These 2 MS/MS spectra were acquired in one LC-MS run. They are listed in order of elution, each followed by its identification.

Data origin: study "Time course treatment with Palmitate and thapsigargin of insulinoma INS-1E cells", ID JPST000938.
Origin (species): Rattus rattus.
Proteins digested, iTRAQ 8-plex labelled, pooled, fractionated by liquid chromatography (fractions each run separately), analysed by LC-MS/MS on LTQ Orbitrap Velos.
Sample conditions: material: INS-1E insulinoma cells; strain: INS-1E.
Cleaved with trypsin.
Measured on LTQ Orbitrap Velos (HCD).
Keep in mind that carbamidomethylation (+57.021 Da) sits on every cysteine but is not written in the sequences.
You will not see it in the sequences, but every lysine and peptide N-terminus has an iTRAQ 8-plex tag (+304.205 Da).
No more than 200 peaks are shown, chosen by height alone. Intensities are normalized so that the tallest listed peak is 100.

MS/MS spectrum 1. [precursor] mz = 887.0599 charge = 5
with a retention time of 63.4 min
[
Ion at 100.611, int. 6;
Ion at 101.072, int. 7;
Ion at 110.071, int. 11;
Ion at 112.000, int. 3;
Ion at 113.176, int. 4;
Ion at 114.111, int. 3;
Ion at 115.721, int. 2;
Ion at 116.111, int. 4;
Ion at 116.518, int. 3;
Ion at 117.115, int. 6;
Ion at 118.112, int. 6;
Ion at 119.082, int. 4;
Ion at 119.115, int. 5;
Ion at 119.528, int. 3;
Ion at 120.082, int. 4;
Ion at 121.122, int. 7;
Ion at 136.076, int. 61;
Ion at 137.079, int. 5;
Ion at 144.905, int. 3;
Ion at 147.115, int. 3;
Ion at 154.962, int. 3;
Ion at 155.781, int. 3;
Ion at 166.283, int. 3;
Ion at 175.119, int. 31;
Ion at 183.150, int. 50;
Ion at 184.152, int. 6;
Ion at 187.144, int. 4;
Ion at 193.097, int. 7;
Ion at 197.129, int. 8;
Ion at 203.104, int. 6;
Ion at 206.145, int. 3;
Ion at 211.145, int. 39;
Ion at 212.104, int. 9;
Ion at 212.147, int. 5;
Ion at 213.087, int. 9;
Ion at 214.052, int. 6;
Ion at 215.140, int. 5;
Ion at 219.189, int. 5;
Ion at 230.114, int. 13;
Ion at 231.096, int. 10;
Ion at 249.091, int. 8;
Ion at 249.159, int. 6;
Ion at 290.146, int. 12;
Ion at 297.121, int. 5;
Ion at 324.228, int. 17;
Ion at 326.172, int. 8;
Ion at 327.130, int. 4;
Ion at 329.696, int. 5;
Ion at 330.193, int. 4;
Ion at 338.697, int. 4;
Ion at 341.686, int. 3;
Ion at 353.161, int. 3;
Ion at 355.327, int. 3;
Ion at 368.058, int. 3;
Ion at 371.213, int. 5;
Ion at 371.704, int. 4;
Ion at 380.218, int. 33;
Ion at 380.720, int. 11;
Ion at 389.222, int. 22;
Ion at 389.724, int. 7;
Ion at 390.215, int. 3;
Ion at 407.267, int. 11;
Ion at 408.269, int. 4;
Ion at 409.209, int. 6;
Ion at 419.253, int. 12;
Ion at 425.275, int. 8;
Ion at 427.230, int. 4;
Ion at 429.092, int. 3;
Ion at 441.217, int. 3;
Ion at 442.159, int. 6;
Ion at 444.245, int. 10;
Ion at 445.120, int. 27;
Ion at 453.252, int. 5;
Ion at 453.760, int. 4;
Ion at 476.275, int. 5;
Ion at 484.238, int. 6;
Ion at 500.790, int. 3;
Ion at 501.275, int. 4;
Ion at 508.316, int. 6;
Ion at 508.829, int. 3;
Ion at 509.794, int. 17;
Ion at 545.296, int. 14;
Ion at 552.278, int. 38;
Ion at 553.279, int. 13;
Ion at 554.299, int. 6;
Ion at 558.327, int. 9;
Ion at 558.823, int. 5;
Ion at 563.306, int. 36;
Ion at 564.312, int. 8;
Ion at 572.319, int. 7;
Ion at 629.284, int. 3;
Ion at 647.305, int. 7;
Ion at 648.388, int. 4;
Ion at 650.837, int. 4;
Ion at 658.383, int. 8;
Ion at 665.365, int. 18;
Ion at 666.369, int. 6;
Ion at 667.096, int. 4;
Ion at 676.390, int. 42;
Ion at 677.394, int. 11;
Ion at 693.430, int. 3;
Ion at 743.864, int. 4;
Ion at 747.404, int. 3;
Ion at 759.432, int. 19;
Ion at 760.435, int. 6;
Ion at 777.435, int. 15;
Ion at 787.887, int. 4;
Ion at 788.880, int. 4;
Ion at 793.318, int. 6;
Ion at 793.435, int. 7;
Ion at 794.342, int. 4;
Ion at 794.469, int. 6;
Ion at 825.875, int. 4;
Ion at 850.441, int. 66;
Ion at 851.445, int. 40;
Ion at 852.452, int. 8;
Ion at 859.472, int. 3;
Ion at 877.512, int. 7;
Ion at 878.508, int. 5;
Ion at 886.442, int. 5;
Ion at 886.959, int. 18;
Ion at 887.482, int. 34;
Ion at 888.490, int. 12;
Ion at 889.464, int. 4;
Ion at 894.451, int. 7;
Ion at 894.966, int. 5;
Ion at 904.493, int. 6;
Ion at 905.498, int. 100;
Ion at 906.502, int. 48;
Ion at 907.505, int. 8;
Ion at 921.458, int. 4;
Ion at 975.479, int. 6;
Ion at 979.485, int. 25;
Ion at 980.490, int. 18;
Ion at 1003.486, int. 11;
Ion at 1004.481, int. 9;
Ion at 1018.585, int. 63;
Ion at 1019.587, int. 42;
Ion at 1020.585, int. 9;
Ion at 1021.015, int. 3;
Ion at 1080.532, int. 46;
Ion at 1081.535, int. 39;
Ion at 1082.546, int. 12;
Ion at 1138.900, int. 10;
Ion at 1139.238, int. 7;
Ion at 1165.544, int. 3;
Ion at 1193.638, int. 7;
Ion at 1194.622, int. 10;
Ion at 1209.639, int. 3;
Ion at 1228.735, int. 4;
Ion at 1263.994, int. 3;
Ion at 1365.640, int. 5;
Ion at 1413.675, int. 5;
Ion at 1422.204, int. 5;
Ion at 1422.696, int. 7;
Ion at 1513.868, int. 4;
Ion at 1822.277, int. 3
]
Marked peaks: 175.119 (y1 +R), 290.146 (y2 +D), 389.222 (y3 +V), 552.278 (y4 +Y), 665.365 (y5 +I), 793.435 (y6 +Q), 850.441 (y7 +G), 979.485 (y8 +E), 1080.532 (y9 +T), 1193.638 (y10 +I), 1413.675 (y12 +GY), 419.253 (b1 +N), 476.275 (b2 +G), 563.306 (b3 +S), 676.390 (b4 +I), 777.435 (b5 +T), 905.498 (b6 +Q), 1018.585 (b7 +I), 1228.735 (b9 +PI), 371.213 (y3-H2O), 545.296 (b3-H2O), 658.383 (b4-H2O), 759.432 (b5-H2O), 877.512 (a6), 183.150 (int IP-CO), 187.144 (int IT-CO), 197.129 (int IT-H2O), 203.104 (int TE-CO), 211.145 (int IP), 212.104 (int PN), 213.087 (int PD), 215.140 (int IT), 230.114 (int TQ), 231.096 (int TE), 249.091 (int TM[Oxidation]), 324.228 (int IPI), 326.172 (int IPD), 327.130 (int PND), 425.275 (int PILT), 442.159 (int PNDD), 484.238 (int PDLTG), 572.319 (int PILTM[Oxidation]), 647.305 (int PDLTGY), 101.072 (imm(Q)), 110.071 (imm(H)), 136.076 (imm(Y)), 114.111 (reporter ion), 116.111 (reporter ion), 117.115 (reporter ion), 118.112 (reporter ion), 119.115 (reporter ion), 121.122 (reporter ion), 137.079 (imm(Y)+i), 184.152 (int IP-CO+i), 212.147 (int IP+i), 553.279 (y4+i), 564.312 (b3+i), 666.369 (y5+i), 677.394 (b4+i), 760.435 (b5-H2O+i), 851.445 (y7+i), 852.452 (y7+2i), 878.508 (a6+i), 906.502 (b6+i), 907.505 (b6+2i), 980.490 (y8+i), 1019.587 (b7+i), 1020.585 (b7+2i), 1081.535 (y9+i), 1082.546 (y9+2i), 1194.622 (y10+i)
Rank 1: NGSITQIPILTM[Oxidation]PNDDITHPIPDLTGYITEGQIYVDR [0.99]
Formula: C189[13C]7H312N49[15N]O64S; Stretches of unproven order: P8-I9, L10-T25, G26-Y27

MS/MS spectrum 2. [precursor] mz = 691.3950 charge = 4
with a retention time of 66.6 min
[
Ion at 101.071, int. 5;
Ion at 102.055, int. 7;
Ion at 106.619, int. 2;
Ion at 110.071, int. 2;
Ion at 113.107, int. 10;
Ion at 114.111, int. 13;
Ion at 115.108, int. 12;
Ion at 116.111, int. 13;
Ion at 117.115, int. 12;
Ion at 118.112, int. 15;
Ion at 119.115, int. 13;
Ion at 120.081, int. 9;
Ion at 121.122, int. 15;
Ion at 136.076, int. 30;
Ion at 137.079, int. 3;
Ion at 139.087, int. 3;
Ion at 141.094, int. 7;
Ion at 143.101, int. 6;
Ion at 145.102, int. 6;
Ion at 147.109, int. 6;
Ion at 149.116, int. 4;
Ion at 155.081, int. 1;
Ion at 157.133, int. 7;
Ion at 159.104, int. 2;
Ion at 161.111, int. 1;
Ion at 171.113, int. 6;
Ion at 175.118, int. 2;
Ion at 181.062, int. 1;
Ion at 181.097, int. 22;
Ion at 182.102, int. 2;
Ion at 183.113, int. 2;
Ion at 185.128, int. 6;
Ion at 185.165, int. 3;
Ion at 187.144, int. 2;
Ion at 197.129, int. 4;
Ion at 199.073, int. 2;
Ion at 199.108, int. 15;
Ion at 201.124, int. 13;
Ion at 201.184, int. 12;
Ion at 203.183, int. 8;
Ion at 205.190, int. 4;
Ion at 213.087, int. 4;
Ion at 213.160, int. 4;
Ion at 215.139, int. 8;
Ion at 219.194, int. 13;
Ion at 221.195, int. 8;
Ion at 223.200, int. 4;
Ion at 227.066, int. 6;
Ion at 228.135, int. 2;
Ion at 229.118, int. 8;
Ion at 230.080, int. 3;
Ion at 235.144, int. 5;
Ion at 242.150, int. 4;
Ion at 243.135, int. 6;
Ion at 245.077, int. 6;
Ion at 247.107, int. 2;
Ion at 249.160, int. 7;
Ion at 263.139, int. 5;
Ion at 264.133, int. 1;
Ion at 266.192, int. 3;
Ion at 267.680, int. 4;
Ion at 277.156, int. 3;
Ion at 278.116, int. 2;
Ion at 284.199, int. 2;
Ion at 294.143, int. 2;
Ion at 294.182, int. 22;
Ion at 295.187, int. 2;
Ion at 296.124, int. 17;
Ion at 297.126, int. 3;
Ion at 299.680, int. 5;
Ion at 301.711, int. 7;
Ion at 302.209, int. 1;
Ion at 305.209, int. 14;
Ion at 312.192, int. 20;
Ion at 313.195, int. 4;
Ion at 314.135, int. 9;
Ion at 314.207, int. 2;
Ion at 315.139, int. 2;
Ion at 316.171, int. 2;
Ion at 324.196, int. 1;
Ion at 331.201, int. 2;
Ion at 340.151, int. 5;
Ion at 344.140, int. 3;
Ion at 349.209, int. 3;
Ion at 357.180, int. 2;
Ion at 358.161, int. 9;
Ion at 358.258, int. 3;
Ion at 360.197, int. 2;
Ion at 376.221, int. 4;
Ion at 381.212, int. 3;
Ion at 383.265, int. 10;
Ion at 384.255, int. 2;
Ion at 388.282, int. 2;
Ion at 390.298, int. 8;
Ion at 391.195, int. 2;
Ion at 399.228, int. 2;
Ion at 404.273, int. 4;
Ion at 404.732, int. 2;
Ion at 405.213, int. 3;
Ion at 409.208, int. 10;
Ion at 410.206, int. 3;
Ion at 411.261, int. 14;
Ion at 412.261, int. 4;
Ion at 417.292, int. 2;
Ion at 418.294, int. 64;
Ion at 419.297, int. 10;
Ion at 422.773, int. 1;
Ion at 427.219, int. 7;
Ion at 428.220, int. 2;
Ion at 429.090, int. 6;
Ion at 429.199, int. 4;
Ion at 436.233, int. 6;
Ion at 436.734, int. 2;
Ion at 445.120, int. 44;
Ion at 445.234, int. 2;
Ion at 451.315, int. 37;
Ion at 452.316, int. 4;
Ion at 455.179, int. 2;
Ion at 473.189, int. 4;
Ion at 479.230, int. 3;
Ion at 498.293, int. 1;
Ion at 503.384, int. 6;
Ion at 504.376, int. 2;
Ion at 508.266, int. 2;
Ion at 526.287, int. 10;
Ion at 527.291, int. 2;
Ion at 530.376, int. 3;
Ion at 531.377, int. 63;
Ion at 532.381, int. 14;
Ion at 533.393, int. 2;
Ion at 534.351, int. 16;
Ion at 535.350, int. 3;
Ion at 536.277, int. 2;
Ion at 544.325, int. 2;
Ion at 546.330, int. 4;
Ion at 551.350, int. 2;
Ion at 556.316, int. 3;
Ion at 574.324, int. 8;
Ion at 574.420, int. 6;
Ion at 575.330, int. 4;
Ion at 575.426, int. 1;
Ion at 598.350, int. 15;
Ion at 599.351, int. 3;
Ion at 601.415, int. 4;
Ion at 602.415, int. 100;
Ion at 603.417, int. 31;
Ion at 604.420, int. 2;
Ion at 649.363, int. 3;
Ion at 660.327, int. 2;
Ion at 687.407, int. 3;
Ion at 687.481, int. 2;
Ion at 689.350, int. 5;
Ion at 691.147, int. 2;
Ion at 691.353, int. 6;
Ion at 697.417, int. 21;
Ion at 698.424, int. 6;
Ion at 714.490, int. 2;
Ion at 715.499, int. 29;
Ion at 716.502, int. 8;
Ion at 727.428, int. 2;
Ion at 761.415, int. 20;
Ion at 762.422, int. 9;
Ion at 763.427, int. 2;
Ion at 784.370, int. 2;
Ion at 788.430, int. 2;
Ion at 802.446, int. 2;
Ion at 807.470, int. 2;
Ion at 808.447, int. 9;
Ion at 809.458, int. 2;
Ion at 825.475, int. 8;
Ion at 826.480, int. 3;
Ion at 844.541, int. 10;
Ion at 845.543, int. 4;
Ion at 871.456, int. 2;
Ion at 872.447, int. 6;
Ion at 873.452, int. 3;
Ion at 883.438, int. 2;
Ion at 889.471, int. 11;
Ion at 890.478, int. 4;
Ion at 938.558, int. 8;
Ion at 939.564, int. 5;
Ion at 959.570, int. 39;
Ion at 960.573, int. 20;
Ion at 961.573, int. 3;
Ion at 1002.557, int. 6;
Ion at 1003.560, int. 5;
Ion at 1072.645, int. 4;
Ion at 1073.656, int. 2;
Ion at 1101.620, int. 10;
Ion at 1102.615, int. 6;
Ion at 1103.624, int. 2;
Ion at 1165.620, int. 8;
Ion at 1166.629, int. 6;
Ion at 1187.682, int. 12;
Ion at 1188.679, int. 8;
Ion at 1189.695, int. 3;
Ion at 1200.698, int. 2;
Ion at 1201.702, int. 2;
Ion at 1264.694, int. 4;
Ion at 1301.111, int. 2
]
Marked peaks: 451.315 (y1 +K), 598.350 (y2 +M[Oxidation]), 299.680 (y2^2), 761.415 (y3 +Y), 381.212 (y3^2), 889.471 (y4 +Q), 445.234 (y4^2), 1002.557 (y5 +I), 1165.620 (y6 +Y), 1264.694 (y7 +V), 788.430 (y10^2 +PTL), 418.294 (b1 +L), 531.377 (b2 +L), 602.415 (b3 +A), 715.499 (b4 +I), 844.541 (b5 +E), 959.570 (b6 +D), 1072.645 (b7 +I), 1187.682 (b8 +D), 534.351 (y2-CH4SO), 267.680 (y2-CH4SO^2), 697.417 (y3-CH4SO), 349.209 (y3-CH4SO^2), 825.475 (y4-CH4SO), 871.456 (y4-H2O), 872.447 (y4-NH3), 938.558 (y5-CH4SO), 1101.620 (y6-CH4SO), 1200.698 (y7-CH4SO), 390.298 (a1), 503.384 (a2), 574.420 (a3), 157.133 (int LA-CO), 171.113 (int PT-CO), 181.097 (int PT-H2O), 185.128 (int LA), 185.165 (int LV-CO), 187.144 (int TL-CO), 197.129 (int TL-H2O), 199.108 (int PT), 201.124 (int DI-CO), 213.087 (int DP), 213.160 (int LV), 215.139 (int TL), 227.066 (int ED-H2O), 229.118 (int DI), 235.144 (int VY-CO), 242.150 (int IQ), 243.135 (int IE), 245.077 (int ED), 249.160 (int YI-CO), 263.139 (int VY), 277.156 (int YI), 294.182 (int PTL-H2O), 296.124 (int DPT-H2O), 312.192 (int PTL), 314.135 (int DPT), 314.207 (int TLV), 340.151 (int IED-H2O), 344.140 (int DID), 358.161 (int IED), 376.221 (int LVY), 405.213 (int YIQ), 411.261 (int PTLV), 427.219 (int IDPT), 429.199 (int AIED), 473.189 (int EDID), 574.324 (int PTLVY), 687.407 (int PTLVYI), 101.071 (imm(Q)), 102.055 (imm(E)), 136.076 (imm(Y)), 305.209 (intact tag), 113.107 (reporter ion), 114.111 (reporter ion), 115.108 (reporter ion), 116.111 (reporter ion), 117.115 (reporter ion), 118.112 (reporter ion), 119.115 (reporter ion), 121.122 (reporter ion), 137.079 (imm(Y)+i), 182.102 (int PT-H2O+i), 295.187 (int PTL-H2O+i), 297.126 (int DPT-H2O+i), 313.195 (int PTL+i), 315.139 (int DPT+i), 412.261 (int PTLV+i), 419.297 (b1+i), 428.220 (int IDPT+i), 452.316 (y1+i), 532.381 (b2+i), 533.393 (b2+2i), 535.350 (y2-CH4SO+i), 575.330 (int PTLVY+i), 575.426 (a3+i), 599.351 (y2+i), 603.417 (b3+i), 604.420 (b3+2i), 698.424 (y3-CH4SO+i), 716.502 (b4+i), 762.422 (y3+i), 763.427 (y3+2i), 826.480 (y4-CH4SO+i), 845.543 (b5+i), 873.452 (y4-NH3+i), 890.478 (y4+i), 939.564 (y5-CH4SO+i), 960.573 (b6+i), 961.573 (b6+2i), 1003.560 (y5+i), 1073.656 (b7+i), 1102.615 (y6-CH4SO+i), 1103.624 (y6-CH4SO+2i), 1166.629 (y6+i), 1188.679 (b8+i), 1189.695 (b8+2i), 1201.702 (y7-CH4SO+i)
Rank 1: LLAIEDIDPTLVYIQYM[Oxidation]K [0.99]
Formula: C114[13C]14H208N26[15N]2O36S; Stretches of unproven order: P9-L11